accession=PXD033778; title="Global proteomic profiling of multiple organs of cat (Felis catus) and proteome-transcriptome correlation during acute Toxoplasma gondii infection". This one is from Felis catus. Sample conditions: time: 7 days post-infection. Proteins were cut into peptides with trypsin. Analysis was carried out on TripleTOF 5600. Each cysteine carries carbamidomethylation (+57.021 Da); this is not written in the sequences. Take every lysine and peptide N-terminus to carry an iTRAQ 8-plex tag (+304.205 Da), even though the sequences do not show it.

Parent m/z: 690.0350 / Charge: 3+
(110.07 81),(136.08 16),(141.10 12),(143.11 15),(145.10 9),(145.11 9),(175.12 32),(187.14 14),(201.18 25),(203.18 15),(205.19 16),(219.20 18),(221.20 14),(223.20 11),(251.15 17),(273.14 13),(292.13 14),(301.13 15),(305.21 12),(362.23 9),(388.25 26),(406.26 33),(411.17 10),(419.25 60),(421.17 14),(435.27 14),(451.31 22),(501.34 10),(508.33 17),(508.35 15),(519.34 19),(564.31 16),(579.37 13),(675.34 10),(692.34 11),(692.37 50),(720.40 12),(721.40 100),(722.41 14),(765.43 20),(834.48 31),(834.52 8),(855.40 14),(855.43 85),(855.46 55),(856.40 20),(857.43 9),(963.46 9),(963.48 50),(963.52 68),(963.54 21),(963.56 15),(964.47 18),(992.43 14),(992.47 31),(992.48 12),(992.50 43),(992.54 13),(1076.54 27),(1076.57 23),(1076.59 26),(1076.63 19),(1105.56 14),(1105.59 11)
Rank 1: TISDLELHYQEFIR
Assignment confidence: 99%
PTMs: only the fixed ones | Monoisotopic mass: 2067.0944 Da | Error: -5.4 ppm | Protein's organism: Felis catus | Residues the ladder does not order: S3-D4, F12-I13
Annotation: imm H = 110.07, imm Y = 136.08, y1 = 175.12, b1 = 406.26, YQE internal = 421.17, y3 = 435.27, b2-H2O = 501.34, b2 = 519.34, y4 = 564.31, y5-NH3 = 675.34, y5 = 692.37, b4 = 721.40, b5 = 834.48, y6 = 855.43, b6 = 963.54, y7 = 992.50, b7 = 1076.63, y8 = 1105.59